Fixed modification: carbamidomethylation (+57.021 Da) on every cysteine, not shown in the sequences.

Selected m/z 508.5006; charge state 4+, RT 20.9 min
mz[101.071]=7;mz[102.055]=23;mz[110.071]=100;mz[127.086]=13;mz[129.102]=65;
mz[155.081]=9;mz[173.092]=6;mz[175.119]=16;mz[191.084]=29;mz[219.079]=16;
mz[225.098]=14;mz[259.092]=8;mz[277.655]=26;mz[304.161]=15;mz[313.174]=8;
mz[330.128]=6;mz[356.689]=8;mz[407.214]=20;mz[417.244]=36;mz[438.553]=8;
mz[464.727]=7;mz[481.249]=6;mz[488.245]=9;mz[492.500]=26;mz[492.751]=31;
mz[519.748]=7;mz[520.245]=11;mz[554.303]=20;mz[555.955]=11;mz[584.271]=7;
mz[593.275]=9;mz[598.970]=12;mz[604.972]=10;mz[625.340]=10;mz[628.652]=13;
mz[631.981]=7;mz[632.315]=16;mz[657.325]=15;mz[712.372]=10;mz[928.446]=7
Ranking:
- M(+15.99)AEELKKEQDTSAHLER (prob. 99%)
Modifications: oxidation on M1
Monoisotopic mass: 2029.9739 Da
Share of listed intensity explained: 79%
Cleavages seen: 14 of 16
Neutral mass: 2029.973 Da
Residues whose order the peaks leave open: E3-L5
What each peak is: Q immonium at 101.071, E immonium at 102.055, H immonium at 110.071, b2-CH4SO at 155.081, y1 at 175.119, a2 at 191.084, b2 at 219.079, internal-EE at 259.092, y4^2+ at 277.655, y2 at 304.161, y5^2+ at 313.174, internal-AEE at 330.128, y6^2+ at 356.689, y7^2+ at 407.214, y3 at 417.244, y11^3+ at 438.553, y8^2+ at 464.727, y12^3+ at 481.249, b8^2+ at 488.245, prec-CH4SO^4+ at 492.500, prec-CH4SO^4+ isotope at 492.751, y9-H2O^2+ at 519.748, y9-NH3^2+ at 520.245, y4 at 554.303, y10-H2O^2+ at 584.271, y10^2+ at 593.275, y15^3+ at 604.972, y5 at 625.340, y16^3+ at 628.652, y11^2+ at 657.325, y6 at 712.372, y8 at 928.446

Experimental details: Taxon: Homo sapiens. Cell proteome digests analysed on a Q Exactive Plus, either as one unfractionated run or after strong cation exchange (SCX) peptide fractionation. The sample: method: strong cation exchange fractionation; extract: strong cation exchange peptide fraction; fraction: SCX fraction X. Fragmentation by HCD.